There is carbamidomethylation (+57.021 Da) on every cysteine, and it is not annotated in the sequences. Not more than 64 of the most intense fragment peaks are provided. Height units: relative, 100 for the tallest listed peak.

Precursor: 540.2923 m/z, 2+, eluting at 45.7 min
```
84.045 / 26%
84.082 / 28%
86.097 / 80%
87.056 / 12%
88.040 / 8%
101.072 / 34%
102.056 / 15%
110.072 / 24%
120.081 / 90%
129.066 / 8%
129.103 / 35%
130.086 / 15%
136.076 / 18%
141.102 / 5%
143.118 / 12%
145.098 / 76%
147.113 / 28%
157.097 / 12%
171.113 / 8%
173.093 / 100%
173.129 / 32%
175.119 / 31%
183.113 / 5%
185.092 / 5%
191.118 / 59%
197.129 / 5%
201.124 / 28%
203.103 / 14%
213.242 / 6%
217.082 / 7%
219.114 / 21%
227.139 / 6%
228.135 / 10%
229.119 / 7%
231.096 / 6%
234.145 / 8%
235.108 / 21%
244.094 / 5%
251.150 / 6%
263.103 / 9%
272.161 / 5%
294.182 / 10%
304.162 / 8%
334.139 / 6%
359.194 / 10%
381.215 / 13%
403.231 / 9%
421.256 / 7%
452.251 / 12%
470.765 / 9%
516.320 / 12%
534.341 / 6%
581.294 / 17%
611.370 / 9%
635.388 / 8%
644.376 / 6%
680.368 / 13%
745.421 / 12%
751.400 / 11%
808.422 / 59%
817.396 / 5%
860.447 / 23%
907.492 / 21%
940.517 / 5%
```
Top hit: TAVGAVEASFK
ID confidence: firm, 99%
Other contenders: none in contention
Chemical formula: C48H78N12O16; Calculated monoisotopic mass: 1078.5659 Da; Error: +3.9 ppm; Intensity explained: 48%; Protein match: Pyruvate kinase PKM (PKM, P14618); Protein positions: 412-422; Organism: Homo sapiens
What each peak is: 84.045 imm. E-H2O, 84.082 imm. K-NH3, 102.056 imm. E, 120.081 imm. F, 129.103 y1-H2O, 130.086 y1-NH3, 145.098 a2, 147.113 y1, 173.093 b2, 228.135 internal-AVG, 272.161 b3, 294.182 y2, 381.215 y3, 452.251 y4, 581.294 y5, 680.368 y6, 751.400 y7, 808.422 y8, 907.492 y9

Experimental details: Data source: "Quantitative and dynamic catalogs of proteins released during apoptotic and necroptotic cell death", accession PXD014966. Organism(s): Homo sapiens. Conditions of this sample: time: 1 h; method: label-free. The peptides result from digestion with trypsin. Method used for fragmentation: HCD.